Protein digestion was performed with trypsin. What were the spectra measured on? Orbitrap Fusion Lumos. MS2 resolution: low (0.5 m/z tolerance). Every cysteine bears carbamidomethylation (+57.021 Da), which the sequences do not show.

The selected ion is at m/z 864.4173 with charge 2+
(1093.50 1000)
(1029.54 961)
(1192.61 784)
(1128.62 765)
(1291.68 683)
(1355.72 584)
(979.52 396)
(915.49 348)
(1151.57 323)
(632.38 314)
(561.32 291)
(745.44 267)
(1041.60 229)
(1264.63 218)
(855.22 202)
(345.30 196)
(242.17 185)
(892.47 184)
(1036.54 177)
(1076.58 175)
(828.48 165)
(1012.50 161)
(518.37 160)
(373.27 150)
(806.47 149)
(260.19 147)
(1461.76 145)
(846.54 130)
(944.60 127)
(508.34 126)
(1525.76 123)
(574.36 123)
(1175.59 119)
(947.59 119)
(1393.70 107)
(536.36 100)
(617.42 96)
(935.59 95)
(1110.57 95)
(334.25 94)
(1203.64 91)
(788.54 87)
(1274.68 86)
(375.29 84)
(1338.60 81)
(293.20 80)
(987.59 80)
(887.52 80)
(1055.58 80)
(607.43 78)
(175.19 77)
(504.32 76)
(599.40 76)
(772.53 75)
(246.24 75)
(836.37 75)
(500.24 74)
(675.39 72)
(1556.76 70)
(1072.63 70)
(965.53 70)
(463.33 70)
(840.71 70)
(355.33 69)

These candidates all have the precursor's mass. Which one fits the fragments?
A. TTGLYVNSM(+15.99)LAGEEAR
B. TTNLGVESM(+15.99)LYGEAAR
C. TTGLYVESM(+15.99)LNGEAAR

The answer is TTGLYVNSM(+15.99)LAGEEAR, option A. Counting the matched b and y ions gives 17 for A, 4 for B and 10 for C.

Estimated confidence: 99%
Fragment matches: 1093.50 is y10; 1192.61 is y11; 1355.72 is y12; 979.52 is y9; 632.38 is y6; 561.32 is y5; 745.44 is y7; 345.30 is a4; 242.17 is b3-H2O; 892.47 is y8; 1076.58 is y10-NH3; 518.37 is b5-H2O; 373.27 is b4; 260.19 is b3; 508.34 is a5; 1525.76 is y14; 1175.59 is y11-NH3; 536.36 is b5; 617.42 is b6-H2O; 375.29 is y3; 1338.60 is y12-NH3; 607.43 is a6; 504.32 is y4; 246.24 is y2; 836.37 is b8; 965.53 is b9-H2O; 355.33 is b4-H2O